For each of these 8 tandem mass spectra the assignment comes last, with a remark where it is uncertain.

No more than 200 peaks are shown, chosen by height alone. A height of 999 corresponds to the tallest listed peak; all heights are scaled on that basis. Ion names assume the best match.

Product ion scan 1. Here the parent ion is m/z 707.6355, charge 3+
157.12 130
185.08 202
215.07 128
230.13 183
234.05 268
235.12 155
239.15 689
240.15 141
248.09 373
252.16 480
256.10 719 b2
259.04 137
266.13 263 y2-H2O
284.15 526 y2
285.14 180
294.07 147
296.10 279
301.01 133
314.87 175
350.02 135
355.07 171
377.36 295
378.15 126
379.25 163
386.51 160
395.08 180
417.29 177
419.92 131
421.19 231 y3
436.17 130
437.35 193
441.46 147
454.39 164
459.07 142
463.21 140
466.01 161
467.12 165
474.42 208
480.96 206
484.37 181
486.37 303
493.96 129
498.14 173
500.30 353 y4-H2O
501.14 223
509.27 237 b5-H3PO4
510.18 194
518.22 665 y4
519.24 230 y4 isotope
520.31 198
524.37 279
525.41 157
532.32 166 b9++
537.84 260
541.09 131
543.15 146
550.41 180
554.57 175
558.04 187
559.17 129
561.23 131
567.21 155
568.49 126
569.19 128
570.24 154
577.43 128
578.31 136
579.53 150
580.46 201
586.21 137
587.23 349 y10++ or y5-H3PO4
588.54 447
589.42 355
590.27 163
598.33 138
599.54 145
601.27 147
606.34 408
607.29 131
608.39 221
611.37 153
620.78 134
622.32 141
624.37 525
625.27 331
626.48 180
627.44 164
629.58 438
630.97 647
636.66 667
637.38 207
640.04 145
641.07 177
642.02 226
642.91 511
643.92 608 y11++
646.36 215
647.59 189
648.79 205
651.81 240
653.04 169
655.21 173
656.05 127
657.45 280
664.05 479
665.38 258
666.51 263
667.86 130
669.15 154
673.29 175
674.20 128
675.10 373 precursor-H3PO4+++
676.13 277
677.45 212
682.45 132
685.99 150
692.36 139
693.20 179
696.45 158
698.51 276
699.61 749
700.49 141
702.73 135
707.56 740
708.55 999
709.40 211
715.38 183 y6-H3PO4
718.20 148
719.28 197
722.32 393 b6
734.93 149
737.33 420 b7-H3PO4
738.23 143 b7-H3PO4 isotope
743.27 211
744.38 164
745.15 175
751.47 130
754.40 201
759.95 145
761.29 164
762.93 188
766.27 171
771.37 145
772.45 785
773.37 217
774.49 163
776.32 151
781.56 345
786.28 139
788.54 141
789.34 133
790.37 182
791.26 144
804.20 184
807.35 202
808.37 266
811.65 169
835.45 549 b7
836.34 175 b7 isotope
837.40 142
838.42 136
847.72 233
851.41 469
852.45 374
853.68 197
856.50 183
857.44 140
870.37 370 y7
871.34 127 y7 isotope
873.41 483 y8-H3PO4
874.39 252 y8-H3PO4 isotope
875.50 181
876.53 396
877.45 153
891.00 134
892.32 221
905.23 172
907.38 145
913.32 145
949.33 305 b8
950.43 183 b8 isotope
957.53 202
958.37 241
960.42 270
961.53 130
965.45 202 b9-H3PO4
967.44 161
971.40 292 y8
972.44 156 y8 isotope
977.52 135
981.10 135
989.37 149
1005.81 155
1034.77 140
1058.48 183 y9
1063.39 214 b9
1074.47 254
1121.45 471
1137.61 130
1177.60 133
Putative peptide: VRPS[Phospho]SDLNNSTGQS[Phospho]PHHK - tentative, 55%; alternatively VRPSS[Phospho]DLNNSTGQS[Phospho]PHHK - tentative, 40%
The doubt is over which residue is modified.

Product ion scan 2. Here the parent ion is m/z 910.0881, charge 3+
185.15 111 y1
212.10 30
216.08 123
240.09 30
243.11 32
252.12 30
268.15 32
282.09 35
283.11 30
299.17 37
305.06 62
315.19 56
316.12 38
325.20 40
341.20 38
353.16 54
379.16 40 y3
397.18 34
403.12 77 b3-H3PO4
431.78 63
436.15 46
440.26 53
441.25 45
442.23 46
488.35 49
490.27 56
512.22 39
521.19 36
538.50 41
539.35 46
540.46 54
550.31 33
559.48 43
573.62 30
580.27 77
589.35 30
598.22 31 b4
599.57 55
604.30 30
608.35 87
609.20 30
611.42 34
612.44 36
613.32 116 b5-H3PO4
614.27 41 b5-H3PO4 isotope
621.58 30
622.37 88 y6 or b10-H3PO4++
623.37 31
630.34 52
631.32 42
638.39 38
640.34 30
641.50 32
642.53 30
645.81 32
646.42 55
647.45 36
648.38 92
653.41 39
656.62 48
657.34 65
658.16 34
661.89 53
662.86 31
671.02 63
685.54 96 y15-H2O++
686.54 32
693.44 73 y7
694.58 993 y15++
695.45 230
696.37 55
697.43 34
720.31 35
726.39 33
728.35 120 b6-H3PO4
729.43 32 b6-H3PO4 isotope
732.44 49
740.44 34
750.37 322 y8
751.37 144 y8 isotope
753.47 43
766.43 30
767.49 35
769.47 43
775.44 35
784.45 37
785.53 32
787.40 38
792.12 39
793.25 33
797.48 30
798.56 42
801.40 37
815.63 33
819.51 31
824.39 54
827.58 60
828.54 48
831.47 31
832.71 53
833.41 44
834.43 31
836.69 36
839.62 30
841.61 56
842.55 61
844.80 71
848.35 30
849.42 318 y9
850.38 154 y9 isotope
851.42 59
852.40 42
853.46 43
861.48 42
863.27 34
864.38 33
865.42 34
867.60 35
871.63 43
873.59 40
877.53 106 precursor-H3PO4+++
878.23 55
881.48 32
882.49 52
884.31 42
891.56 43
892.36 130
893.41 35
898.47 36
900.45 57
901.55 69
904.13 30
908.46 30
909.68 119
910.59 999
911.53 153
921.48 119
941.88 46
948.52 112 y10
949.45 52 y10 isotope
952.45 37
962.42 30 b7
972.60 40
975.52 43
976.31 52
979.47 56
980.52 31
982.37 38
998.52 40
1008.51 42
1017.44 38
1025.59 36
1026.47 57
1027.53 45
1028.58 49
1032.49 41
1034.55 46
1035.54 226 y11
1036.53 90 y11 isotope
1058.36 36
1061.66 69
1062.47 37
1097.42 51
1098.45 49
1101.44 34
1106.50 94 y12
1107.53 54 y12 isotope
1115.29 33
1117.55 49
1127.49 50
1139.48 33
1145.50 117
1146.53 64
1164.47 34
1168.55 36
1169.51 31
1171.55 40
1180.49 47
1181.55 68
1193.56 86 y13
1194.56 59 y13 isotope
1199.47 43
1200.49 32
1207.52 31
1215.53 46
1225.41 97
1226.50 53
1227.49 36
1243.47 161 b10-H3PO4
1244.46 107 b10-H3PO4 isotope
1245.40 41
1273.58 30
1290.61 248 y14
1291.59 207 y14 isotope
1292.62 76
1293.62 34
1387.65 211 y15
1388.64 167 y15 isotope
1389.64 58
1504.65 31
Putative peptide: S[Phospho]R[Label:13C(6)15N(4)]S[Phospho]PLDK[Label:13C(6)15N(2)]DTYPPSASVVGASVGGHR[Label:13C(6)15N(4)] - confident, 98%

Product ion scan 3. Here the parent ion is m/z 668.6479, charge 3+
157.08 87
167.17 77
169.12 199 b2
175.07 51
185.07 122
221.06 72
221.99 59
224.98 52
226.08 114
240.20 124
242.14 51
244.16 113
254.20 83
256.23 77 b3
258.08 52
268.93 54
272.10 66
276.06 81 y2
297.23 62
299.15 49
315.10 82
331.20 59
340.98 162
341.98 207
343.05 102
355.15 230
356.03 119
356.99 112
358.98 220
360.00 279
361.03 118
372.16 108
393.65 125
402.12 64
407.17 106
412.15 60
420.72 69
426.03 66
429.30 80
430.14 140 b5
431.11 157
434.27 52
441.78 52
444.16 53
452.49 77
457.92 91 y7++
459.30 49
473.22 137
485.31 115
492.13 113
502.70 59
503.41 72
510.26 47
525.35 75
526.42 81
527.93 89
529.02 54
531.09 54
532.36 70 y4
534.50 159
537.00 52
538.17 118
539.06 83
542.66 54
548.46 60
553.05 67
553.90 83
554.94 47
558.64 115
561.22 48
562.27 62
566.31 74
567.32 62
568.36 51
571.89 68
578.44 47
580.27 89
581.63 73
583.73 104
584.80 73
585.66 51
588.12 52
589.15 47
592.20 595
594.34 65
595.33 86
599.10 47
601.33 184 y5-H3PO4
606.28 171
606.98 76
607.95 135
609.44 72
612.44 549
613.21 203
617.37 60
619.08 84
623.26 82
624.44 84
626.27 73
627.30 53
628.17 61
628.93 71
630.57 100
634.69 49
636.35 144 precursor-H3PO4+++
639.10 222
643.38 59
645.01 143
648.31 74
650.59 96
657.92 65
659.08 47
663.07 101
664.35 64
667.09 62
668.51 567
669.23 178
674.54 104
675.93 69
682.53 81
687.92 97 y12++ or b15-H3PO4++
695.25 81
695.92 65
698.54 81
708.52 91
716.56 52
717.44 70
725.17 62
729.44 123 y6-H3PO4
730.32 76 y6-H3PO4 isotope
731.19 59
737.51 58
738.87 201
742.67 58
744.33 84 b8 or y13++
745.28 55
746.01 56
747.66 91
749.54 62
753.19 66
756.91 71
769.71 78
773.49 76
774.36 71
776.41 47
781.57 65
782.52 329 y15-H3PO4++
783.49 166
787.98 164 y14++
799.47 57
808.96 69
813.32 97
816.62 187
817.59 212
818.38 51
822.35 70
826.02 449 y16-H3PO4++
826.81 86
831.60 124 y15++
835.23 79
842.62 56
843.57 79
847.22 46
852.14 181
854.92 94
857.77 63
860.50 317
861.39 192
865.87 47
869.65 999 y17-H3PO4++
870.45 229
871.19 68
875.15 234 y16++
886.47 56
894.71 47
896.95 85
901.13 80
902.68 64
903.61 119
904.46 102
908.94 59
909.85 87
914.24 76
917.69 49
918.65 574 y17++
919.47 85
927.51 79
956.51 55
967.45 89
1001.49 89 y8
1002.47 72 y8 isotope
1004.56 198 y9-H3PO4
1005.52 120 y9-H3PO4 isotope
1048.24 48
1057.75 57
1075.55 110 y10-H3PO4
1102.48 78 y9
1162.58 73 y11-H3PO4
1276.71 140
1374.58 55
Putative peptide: APSSSSLNSATSSQS[Phospho]KKEK - tentative, 50%; alternatively APSSSSLNSATSS[Phospho]QSKKEK - tentative, 45%; alternatively APSSSSLNSATS[Phospho]SQSKKEK - doubtful, 5%
The doubt is over which residue is modified.

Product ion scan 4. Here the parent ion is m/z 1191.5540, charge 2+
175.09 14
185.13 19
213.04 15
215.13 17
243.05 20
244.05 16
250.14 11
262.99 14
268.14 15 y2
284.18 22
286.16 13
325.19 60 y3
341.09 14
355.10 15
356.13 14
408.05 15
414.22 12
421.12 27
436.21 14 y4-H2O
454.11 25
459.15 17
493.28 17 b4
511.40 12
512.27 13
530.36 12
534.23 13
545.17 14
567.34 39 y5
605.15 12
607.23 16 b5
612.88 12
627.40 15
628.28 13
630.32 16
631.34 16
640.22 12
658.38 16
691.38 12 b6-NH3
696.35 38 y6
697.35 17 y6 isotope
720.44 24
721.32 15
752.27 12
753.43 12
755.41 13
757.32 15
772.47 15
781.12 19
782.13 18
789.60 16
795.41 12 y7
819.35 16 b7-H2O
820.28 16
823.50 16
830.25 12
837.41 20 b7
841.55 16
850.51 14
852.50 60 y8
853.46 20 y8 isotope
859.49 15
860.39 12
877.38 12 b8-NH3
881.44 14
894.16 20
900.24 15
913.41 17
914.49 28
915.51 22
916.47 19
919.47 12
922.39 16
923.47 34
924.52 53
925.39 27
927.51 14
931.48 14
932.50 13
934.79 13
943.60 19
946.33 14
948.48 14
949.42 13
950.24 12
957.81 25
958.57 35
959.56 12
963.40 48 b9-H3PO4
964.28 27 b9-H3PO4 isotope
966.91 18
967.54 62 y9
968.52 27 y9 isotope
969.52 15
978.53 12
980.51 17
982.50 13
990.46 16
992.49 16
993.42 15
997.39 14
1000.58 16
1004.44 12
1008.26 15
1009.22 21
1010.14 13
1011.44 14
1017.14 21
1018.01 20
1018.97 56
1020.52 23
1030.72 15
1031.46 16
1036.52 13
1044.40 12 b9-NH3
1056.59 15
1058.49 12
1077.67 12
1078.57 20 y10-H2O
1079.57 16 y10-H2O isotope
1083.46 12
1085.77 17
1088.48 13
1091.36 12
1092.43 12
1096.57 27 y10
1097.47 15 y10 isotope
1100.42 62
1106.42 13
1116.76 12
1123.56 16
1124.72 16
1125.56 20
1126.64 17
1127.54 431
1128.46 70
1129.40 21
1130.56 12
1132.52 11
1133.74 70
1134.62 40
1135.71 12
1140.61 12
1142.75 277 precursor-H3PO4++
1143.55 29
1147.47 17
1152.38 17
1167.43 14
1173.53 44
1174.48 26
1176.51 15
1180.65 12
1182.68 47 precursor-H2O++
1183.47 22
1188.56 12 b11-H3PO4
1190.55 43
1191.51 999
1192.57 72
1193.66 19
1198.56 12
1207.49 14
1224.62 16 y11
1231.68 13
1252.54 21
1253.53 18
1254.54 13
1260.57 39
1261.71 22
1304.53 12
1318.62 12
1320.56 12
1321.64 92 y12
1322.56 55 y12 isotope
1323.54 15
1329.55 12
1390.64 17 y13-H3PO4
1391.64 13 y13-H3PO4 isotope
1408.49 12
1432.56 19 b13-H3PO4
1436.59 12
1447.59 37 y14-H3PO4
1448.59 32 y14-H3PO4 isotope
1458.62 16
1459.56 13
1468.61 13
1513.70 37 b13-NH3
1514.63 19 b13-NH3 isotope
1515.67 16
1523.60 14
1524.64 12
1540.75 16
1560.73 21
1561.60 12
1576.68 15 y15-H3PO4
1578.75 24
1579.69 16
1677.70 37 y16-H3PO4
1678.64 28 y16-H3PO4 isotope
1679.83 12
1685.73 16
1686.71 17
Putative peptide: IK[Label:13C(6)15N(2)]NENTEGS[Phospho]PQEDGVELEGLK[Label:13C(6)15N(2)] - confident, 99%

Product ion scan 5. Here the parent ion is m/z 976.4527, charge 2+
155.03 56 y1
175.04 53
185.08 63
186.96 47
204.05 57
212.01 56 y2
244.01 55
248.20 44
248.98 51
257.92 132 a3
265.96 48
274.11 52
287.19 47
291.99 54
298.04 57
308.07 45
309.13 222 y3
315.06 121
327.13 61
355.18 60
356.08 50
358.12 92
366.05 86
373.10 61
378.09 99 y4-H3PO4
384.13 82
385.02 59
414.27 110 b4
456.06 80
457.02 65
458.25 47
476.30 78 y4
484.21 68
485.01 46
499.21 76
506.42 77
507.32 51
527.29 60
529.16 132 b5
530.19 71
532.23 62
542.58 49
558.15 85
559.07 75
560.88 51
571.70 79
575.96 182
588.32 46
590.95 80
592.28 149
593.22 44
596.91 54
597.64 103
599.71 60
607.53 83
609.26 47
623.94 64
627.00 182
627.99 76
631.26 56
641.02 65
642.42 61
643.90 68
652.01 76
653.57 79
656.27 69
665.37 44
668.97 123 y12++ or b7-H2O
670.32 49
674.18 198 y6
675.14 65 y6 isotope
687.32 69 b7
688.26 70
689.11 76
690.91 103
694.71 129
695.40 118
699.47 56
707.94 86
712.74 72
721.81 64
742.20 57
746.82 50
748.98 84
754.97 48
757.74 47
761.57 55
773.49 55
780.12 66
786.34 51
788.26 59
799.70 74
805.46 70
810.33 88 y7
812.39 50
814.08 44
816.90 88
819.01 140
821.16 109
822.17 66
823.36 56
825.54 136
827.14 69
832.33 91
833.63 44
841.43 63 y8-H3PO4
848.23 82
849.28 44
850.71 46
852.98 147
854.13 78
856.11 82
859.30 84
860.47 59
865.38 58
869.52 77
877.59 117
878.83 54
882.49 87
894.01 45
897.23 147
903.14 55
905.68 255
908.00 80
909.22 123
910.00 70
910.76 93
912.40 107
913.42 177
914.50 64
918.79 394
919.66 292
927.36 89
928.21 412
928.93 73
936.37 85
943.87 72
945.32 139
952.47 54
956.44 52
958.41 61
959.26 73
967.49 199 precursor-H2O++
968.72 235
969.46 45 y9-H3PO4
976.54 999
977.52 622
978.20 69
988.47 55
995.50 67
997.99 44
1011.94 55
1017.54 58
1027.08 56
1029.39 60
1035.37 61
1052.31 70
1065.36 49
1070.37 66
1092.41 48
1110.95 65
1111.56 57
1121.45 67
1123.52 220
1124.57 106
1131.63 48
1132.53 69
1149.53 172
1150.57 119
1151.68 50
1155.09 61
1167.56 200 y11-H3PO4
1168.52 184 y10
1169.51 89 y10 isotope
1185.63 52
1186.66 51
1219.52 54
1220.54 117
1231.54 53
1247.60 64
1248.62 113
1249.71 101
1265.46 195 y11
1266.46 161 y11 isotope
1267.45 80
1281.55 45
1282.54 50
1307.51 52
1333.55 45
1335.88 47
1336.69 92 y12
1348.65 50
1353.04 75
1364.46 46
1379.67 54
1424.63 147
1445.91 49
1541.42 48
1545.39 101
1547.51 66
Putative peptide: VGEQDSAPTQEK[Label:13C(6)15N(2)]PTS[Phospho]PGK[Label:13C(6)15N(2)] - confident, 98%

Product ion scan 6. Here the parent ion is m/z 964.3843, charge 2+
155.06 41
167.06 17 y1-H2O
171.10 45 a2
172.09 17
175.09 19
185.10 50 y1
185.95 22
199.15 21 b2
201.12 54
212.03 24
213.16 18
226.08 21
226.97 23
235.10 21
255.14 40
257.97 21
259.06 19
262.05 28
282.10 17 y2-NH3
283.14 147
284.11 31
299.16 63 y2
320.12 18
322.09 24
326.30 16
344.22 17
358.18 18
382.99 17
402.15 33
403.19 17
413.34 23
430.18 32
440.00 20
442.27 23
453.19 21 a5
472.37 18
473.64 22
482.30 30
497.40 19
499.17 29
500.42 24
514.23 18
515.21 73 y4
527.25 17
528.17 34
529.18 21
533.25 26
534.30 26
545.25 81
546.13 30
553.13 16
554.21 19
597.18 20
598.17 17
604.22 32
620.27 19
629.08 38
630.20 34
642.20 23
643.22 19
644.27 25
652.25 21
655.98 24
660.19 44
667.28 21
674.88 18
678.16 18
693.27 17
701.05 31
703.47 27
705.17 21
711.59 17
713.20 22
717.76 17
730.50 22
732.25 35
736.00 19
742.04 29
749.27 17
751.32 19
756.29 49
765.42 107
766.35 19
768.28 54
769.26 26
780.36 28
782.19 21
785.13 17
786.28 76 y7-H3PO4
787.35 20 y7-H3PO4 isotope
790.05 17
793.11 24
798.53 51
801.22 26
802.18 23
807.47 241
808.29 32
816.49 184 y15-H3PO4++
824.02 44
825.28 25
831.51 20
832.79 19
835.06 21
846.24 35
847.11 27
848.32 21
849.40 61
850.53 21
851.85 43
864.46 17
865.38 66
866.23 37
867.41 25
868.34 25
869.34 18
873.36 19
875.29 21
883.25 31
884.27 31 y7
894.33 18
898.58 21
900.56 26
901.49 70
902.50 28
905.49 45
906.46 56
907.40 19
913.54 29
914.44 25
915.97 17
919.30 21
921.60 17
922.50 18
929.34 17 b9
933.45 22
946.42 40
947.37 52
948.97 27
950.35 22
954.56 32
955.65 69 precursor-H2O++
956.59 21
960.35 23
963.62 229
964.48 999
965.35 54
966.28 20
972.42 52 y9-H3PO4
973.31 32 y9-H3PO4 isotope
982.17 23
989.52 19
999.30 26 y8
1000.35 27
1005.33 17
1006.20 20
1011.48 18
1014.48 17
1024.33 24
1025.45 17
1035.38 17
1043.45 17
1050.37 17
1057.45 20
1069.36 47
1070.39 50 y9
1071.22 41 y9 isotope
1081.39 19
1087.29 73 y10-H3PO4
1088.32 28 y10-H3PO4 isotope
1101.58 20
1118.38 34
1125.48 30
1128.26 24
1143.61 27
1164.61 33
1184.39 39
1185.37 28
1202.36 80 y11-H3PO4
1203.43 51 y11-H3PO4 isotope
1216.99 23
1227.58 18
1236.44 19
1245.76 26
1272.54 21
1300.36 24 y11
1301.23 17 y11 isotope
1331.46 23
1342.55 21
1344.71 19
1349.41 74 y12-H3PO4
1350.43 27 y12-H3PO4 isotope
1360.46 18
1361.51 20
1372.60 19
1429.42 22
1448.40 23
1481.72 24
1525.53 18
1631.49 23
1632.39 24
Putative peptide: VVPGQFDDADSS[Phospho]DSENR[Label:13C(6)15N(4)] - leaning, 80%; alternatively VVPGQFDDADS[Phospho]SDSENR[Label:13C(6)15N(4)] - doubtful, 15%
The doubt is over which residue is modified.

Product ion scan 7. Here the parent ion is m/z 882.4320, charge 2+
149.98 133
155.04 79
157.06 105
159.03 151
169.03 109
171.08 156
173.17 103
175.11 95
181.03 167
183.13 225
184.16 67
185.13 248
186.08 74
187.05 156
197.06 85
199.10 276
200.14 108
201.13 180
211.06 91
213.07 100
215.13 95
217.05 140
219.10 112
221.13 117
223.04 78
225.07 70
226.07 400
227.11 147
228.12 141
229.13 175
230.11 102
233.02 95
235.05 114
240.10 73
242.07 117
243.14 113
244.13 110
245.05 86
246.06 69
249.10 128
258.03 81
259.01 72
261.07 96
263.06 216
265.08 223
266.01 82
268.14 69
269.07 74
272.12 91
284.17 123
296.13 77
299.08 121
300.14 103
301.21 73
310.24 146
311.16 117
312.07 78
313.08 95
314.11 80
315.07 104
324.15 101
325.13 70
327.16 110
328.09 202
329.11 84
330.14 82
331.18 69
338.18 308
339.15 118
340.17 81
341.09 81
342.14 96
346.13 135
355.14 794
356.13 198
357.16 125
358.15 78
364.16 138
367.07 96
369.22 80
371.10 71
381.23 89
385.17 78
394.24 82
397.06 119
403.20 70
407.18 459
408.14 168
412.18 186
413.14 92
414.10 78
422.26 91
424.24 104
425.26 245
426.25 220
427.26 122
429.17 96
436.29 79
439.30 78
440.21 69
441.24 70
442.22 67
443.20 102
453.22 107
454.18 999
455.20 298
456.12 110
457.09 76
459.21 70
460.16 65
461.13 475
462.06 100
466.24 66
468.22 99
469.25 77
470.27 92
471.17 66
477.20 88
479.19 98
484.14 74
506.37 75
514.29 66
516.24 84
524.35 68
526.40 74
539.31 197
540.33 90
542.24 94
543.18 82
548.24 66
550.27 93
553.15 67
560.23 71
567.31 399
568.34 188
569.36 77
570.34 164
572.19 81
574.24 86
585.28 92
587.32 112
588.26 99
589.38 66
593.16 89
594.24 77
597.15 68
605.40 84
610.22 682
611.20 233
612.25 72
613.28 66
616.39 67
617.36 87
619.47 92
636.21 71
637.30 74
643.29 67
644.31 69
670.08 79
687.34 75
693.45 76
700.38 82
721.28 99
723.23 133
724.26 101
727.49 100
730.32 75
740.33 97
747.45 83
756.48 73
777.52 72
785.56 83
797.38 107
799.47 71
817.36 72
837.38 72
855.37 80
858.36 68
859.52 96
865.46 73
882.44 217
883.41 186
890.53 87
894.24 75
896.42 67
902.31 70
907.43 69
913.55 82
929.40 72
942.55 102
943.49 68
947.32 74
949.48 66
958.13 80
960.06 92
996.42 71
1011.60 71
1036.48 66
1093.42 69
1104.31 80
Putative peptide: not identified

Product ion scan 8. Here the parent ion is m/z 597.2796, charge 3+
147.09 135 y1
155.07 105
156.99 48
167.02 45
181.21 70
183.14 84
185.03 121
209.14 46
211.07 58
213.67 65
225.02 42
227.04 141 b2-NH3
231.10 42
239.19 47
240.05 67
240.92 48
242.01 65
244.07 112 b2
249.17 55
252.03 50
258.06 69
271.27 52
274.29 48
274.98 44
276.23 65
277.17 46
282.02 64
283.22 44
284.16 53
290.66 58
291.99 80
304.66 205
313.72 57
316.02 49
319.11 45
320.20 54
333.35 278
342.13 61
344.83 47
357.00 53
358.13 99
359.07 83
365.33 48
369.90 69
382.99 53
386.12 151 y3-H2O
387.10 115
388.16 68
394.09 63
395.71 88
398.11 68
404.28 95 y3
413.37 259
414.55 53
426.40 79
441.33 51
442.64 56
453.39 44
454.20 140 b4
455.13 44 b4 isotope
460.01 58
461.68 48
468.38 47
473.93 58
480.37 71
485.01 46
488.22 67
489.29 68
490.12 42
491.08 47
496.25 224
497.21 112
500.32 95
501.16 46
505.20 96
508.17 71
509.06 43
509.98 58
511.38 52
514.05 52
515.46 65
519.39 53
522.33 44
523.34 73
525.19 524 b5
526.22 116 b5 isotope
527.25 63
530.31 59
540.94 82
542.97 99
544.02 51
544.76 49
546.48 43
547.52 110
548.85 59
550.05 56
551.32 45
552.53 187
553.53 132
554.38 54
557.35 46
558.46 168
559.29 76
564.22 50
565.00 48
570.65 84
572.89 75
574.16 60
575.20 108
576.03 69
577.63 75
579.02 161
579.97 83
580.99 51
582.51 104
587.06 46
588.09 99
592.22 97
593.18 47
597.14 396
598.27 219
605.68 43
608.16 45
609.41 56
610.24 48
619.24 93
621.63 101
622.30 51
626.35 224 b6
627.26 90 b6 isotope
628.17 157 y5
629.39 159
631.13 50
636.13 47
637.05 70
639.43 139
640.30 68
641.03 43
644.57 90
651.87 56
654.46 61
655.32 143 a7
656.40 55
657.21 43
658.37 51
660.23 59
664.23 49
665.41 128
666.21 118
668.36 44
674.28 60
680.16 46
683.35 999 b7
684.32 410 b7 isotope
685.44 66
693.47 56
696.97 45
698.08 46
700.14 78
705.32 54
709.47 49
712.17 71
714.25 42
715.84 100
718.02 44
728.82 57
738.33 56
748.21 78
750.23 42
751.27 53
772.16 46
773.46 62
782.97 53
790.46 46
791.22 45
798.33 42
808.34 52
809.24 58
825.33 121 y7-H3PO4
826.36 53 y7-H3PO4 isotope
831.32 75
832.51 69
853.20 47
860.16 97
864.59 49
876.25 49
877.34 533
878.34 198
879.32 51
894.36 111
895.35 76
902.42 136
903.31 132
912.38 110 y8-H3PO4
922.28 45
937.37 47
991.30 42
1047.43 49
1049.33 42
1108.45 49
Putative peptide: SRPLATGPSS[Phospho]QSHQEK - leaning, 70%; alternatively SRPLATGPSSQS[Phospho]HQEK - doubtful, 15%; alternatively SRPLATGPS[Phospho]SQSHQEK - doubtful, 15%
The doubt is over which residue is modified.

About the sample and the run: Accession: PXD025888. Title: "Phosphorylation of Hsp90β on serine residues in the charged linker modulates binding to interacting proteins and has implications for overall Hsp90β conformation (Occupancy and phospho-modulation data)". The sample was sourced from Homo sapiens. Instrument | Orbitrap Fusion. Expect fragment mass errors of up to 0.5 m/z.